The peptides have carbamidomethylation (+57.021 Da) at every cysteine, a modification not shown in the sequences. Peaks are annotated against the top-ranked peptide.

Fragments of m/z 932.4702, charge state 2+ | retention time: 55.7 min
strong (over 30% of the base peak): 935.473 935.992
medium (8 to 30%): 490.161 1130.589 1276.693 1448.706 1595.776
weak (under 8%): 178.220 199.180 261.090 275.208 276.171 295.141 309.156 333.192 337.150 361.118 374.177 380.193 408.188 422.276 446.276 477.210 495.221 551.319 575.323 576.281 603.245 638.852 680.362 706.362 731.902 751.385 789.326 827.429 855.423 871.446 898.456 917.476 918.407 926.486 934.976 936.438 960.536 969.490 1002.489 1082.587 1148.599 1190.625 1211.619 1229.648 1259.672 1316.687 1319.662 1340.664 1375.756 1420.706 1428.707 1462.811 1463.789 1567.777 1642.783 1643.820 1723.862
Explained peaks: -
Putative IDs: no peptide assigned

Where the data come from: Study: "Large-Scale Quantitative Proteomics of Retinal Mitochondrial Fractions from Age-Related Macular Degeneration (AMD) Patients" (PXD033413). Species sampled: Homo sapiens. Conditions of this sample: material: retinal pigment epithelium, organelle-enriched fraction; clinical group: early AMD (Minnesota Grading System stage 2). Cleaved with trypsin. For these measurements the instrument was Orbitrap Fusion Lumos.